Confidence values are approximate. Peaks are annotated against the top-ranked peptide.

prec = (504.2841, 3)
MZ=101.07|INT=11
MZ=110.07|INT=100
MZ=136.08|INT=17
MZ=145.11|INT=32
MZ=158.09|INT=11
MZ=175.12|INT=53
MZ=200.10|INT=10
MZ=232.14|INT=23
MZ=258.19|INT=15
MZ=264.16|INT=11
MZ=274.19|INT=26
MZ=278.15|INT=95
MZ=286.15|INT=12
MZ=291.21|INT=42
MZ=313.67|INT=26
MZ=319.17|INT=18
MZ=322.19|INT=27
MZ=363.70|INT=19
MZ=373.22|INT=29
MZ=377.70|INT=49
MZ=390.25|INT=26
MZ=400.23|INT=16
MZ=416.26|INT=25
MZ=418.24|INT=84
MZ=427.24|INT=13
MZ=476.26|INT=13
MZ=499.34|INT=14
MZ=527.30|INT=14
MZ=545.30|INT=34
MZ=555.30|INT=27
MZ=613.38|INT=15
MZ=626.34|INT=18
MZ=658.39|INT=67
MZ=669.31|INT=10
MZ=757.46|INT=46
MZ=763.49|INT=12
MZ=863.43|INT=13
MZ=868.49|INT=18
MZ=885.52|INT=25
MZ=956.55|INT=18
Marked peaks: y(1) (175.12), y(3) (416.26), y(4) (545.30), y(5) (658.39), y(6) (757.46), y(7) (885.52), y(8) (956.55), b(1) (232.14), b(2) (319.17), b(3) (418.24), b(4) (555.30), b(4)(2+) (278.15), b(5) (626.34), b(5)(2+) (313.67), b(6)(2+) (377.70), b(7)(2+) (427.24), y(1)-NH3 (158.09), y(2)-NH3 (286.15), y(7)-NH3 (868.49), b(3)-H2O (400.23), a(3) (390.25), a(4) (527.30), internal AQ (200.10), immonium Q (101.07), immonium H (110.07), tag ion (145.11)
Peptide candidates:
1. [iTRAQ4plex]-SSVHAQVLELQR, almost certain, 99%
PTMs: an iTRAQ 4-plex tag on the N-terminus | Chemical formula: C62[13C]3H111N20[15N]O20 | Theoretical neutral mass: 1509.8385 Da | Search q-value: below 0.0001 | Order not fixed by the main ion series: L10-Q11

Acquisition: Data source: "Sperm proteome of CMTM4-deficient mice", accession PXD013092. Sample: Mus musculus. Recorded for this sample: material: sperm; itraq mix: Cmtm4 knockout and wild type. Digested with trypsin. Instrument for these spectra: Q Exactive.